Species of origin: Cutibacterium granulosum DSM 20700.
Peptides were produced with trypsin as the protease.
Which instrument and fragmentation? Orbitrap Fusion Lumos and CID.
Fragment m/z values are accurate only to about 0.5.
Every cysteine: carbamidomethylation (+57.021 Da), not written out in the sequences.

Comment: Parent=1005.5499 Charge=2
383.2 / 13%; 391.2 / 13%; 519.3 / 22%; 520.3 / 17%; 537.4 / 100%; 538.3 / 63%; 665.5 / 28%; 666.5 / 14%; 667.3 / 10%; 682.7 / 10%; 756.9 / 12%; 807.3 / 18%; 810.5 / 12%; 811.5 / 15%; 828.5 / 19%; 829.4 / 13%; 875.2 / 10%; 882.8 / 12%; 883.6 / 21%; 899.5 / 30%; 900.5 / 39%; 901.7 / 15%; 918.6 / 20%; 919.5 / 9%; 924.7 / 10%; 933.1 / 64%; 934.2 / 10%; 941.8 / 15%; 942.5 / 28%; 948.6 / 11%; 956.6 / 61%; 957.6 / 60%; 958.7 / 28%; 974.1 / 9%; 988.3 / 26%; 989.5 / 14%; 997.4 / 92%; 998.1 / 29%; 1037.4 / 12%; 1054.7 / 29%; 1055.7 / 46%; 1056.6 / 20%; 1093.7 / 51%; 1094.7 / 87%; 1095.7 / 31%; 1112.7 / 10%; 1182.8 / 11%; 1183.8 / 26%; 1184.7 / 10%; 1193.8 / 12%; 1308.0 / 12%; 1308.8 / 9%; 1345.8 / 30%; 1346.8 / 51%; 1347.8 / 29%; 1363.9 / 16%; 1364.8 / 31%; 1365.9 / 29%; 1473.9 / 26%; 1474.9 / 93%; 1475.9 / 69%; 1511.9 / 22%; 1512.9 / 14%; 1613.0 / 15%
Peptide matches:
1. ITALTFGNVHGAYKPGHVK [0.99]
PTMs: none; Elemental formula: C93H144N26O24; Error: +0.3 ppm; Bonds covered: 8 of 18
Peaks accounted for: y3 at 383.2; y5-H2O at 519.3; y5 at 537.4; y6 at 665.5; y6 13C at 666.5; y7-H2O at 810.5; y7-NH3 at 811.5; y7 at 828.5; y7 13C at 829.4; y8 at 899.5; b9-NH3 at 900.5; b9-NH3 13C at 901.7; y9 at 956.6; precursor-NH3 2+ at 997.4; b10 at 1054.7; y10 at 1093.7; b12 at 1182.8; b13 at 1345.8; y13-NH3 at 1346.8; y13-NH3 13C at 1347.8; y13 at 1363.9; b14 at 1473.9